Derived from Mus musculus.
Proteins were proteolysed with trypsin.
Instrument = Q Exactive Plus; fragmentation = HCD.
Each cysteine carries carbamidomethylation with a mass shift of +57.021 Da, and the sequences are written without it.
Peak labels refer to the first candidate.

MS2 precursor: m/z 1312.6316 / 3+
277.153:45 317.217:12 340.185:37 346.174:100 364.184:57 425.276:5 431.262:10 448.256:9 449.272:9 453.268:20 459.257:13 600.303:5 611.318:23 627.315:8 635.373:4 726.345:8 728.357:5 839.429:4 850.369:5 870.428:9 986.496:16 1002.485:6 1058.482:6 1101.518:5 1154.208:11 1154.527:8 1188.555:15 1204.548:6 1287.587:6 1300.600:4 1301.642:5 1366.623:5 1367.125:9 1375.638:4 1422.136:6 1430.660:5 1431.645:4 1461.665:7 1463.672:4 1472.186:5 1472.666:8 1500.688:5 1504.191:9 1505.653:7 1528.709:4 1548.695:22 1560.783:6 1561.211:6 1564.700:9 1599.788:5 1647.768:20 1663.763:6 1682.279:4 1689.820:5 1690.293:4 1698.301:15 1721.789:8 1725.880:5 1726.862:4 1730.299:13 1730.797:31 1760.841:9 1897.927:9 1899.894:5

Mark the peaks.
b3-H2O 346.174
b3 364.184
b2 277.153
int(PLE) 340.185
y30++ isotope 1730.797
y5 611.318
y13 1548.695
int(IPLE) 453.268
y14 1647.768
y8 986.496
y10 1188.555
y30-CH4SO++ 1698.301
b4-H2O 459.257
y30++ 1730.299
y3 317.217
y15 1760.841
y24++ isotope 1367.125
y4 448.256
y30-NH3++ 1721.789
y6 726.345
y12 1461.665
b15 1663.763
y22++ 1287.587
y25-NH3++ 1422.136
int(PLEIM(+15.99)Q) 728.357
y9 1101.518
int(PLEIM(+15.99)) 600.303
b15-CH4SO 1599.788
y11 1301.642
y24++ 1366.623
y25++ 1430.660
y7 839.429

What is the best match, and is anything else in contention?
IYSIPLEIM(+15.99)QGTGDELFDHIVSCISDFLDYMGIK (99%)